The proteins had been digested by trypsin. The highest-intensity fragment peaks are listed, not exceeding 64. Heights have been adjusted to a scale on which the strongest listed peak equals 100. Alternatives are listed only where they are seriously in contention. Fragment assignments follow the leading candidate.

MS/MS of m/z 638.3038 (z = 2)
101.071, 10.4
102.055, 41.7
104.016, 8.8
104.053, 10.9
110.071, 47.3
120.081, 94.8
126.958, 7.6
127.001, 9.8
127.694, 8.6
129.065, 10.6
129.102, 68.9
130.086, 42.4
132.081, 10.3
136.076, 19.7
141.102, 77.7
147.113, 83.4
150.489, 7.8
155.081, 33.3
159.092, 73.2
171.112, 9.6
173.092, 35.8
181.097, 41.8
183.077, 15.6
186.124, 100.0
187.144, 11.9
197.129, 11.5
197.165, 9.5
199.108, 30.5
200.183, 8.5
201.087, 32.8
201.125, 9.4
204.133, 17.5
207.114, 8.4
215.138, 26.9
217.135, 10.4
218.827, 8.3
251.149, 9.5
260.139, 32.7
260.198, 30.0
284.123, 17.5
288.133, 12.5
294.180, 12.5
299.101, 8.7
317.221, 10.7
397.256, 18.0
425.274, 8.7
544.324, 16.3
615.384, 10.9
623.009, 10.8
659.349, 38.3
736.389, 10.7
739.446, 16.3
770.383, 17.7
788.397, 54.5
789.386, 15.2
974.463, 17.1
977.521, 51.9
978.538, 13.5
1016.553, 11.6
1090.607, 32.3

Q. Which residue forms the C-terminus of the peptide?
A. It is lysine (K).

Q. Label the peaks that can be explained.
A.
147.113  y1
260.198  y2
397.256  y3
544.324  y4
659.349  y5
788.397  y6
974.463  y7
201.087  b2
129.102  y1-H2O
130.086  y1-NH3
770.383  y6-H2O
183.077  b2-H2O
284.123  b3-H2O
102.055  a1
173.092  a2
251.149  internal HI
260.139  internal TW-CO
288.133  internal TW
110.071  immonium H
120.081  immonium F
159.092  immonium W

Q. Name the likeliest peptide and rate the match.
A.
1) EATWEDFHIK [99%]

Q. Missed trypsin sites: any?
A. No.